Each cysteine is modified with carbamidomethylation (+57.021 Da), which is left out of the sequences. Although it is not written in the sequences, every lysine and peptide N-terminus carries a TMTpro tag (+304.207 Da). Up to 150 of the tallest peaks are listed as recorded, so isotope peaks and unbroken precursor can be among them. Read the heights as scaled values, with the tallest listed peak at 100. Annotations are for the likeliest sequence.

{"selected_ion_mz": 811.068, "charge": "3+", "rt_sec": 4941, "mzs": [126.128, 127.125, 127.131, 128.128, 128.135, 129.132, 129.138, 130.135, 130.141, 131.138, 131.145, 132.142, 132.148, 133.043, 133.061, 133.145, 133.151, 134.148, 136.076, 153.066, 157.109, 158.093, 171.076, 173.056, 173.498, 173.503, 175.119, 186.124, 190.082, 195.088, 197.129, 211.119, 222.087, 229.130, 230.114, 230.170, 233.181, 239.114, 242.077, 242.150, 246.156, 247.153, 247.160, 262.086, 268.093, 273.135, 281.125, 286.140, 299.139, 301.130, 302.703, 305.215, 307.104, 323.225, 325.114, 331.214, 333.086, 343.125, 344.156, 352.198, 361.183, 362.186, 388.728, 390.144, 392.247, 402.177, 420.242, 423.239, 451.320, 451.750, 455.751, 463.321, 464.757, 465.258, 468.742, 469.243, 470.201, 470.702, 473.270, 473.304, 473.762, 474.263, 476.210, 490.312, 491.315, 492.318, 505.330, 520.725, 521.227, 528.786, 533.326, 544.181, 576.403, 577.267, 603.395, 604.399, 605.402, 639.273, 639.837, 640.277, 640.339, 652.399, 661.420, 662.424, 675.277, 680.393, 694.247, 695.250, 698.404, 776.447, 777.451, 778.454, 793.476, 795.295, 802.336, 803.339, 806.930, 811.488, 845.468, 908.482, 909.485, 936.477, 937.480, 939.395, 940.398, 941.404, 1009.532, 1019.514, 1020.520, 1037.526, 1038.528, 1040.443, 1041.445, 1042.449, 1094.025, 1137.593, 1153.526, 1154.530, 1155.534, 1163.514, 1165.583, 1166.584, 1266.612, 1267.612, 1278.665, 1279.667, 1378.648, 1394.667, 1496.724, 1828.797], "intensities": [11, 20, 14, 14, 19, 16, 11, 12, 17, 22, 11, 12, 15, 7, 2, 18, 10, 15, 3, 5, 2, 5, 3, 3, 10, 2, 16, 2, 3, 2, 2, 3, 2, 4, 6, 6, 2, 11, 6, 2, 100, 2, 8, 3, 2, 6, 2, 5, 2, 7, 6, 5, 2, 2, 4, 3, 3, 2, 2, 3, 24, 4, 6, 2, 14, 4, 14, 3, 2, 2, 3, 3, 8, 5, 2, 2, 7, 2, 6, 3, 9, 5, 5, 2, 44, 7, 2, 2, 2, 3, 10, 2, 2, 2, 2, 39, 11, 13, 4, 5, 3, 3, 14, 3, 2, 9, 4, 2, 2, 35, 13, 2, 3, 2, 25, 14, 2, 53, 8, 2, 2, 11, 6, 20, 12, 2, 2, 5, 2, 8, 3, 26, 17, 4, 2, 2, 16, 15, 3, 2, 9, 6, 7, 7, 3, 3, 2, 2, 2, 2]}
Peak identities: 175.119 is y1 +R, 246.156 is y2 +A, 361.183 is y3 +D, 476.210 is y4 +D, 639.273 is y5 +Y, 802.336 is y6 +Y, 939.395 is y7 +H, 470.201 is y7++, 1040.443 is y8 +T, 520.725 is y8++, 1153.526 is y9 +L, 577.267 is y9++, 1266.612 is y10 +L, 1394.667 is y11 +Q, 392.247 is b1 +S, 491.315 is b2 +V, 604.399 is b3 +I, 661.420 is b4 +G, 776.447 is b5 +D, 936.477 is b6 +C, 1037.526 is b7 +T, 1165.583 is b8 +Q, 1278.665 is b9 +L, 157.109 is y1-H2O, 158.093 is y1-NH3, 229.130 is y2-NH3, 344.156 is y3-NH3, 473.304 is b2-H2O, 1019.514 is b7-H2O, 463.321 is a2, 576.403 is a3, 908.482 is a6, 1009.532 is a7, 1137.593 is a8, 173.056 is internal-GD, 211.119 is internal-TH-CO, 230.114 is internal-TQ, 239.114 is internal-TH, 242.150 is internal-QL, 262.086 is internal-CT, 273.135 is internal-HY-CO, 286.140 is internal-IGD, 301.130 is internal-HY, 333.086 is internal-GDC, 352.198 is internal-LTH, 390.144 is internal-CTQ, 402.177 is internal-THY, 133.043 is C(cam) immonium, 136.076 is Y immonium, 305.215 is whole tag, 126.128 is reporter, 127.125 is reporter, 127.131 is reporter, 128.128 is reporter, 128.135 is reporter, 129.132 is reporter, 129.138 is reporter, 130.135 is reporter, 130.141 is reporter, 131.138 is reporter, 131.145 is reporter, 132.142 is reporter, 132.148 is reporter, 133.145 is reporter, 133.151 is reporter, 134.148 is reporter, 247.160 is y2 isotope, 362.186 is y3 isotope, 470.702 is y7++ isotope, 492.318 is b2 isotope, 521.227 is y8++ isotope, 605.402 is b3 isotope, 640.277 is y5 isotope, 662.424 is b4 isotope, 777.451 is b5 isotope, 778.454 is b5 2nd isotope, 803.339 is y6 isotope, 909.485 is a6 isotope, 937.480 is b6 isotope, 940.398 is y7 isotope, 941.404 is y7 2nd isotope, 1020.520 is b7-H2O isotope, 1038.528 is b7 isotope, 1041.445 is y8 isotope, 1042.449 is y8 2nd isotope, 1154.530 is y9 isotope, 1155.534 is y9 2nd isotope, 1166.584 is b8 isotope, 1267.612 is y10 isotope, 1279.667 is b9 isotope
Peptide call: SVIGDCTQLLTHYYDDAR 0.99
Share of listed intensity explained: 78% | Protein: Long-chain-fatty-acid--CoA ligase 6 (Acsl6, P33124) | Residues: 73-90 | Neutral mass: 2430.182 Da | Residues the ladder does not order: none

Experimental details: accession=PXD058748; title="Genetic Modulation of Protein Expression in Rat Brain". Biological source: Rattus norvegicus. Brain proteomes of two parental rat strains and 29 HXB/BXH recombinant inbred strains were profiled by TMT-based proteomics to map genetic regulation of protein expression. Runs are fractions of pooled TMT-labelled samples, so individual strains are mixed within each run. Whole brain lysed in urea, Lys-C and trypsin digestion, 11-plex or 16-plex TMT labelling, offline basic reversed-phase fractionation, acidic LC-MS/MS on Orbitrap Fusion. Experimental condition: material: whole brain. The protease here was trypsin. The instrument in this experiment was Orbitrap Fusion; ions were fragmented by HCD.